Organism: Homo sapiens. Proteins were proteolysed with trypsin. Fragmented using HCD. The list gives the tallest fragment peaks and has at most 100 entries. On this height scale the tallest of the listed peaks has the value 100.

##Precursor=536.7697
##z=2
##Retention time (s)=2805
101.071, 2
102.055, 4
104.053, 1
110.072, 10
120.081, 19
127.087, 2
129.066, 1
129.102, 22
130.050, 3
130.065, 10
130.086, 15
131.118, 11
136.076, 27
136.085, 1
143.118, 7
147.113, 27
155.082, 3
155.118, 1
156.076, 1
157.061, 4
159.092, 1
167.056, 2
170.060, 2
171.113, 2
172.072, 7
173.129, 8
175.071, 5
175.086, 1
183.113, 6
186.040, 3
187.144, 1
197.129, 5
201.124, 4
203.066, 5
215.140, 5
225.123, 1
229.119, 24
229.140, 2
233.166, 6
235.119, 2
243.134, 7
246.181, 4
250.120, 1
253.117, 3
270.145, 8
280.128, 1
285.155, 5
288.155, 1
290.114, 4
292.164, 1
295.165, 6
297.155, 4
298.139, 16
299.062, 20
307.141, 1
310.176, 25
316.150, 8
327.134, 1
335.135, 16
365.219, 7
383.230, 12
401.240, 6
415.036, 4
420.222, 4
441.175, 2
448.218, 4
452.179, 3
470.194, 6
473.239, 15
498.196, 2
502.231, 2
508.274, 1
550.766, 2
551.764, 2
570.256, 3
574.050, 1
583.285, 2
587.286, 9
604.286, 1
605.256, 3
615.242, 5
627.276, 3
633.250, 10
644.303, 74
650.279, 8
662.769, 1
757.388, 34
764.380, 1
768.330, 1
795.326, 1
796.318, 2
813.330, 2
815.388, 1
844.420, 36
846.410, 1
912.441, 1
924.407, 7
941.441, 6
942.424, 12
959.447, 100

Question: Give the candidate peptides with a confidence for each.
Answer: LN(deam)SIGNYYK (99%)

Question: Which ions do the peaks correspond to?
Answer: 147.11 = y1+; 310.18 = y2+; 473.24 = y3+; 587.29 = y4+; 644.30 = y5+; 757.39 = y6+; 844.42 = y7+; 959.45 = y8+; 229.12 = b2+; 316.15 = b3+; 129.10 = y1-H2O+; 130.09 = y1-NH3+; 292.16 = y2-H2O+; 570.26 = y4-NH3+; 627.28 = y5-NH3+; 941.44 = y8-H2O+; 942.42 = y8-NH3+; 298.14 = b3-H2O+; 201.12 = a2+; 288.16 = a3+; 143.12 = internal IG-CO; 171.11 = internal IG; 172.07 = internal GN; 175.07 = internal N(deam)S-CO; 203.07 = internal N(deam)S; 285.16 = internal IGN; 327.13 = internal YY; 335.14 = internal GNY; 441.18 = internal NYY; 448.22 = internal IGNY; 498.20 = internal GNYY; 136.08 = imm. Y

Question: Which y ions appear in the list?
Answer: y1, y2, y3, y4, y5, y6, y7 and y8.

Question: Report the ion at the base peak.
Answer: The peak at m/z 959.447 comes from y8+, that is, the last 8 residues (NSIGNYYK), charge 1+.

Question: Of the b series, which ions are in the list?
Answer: b2 and b3.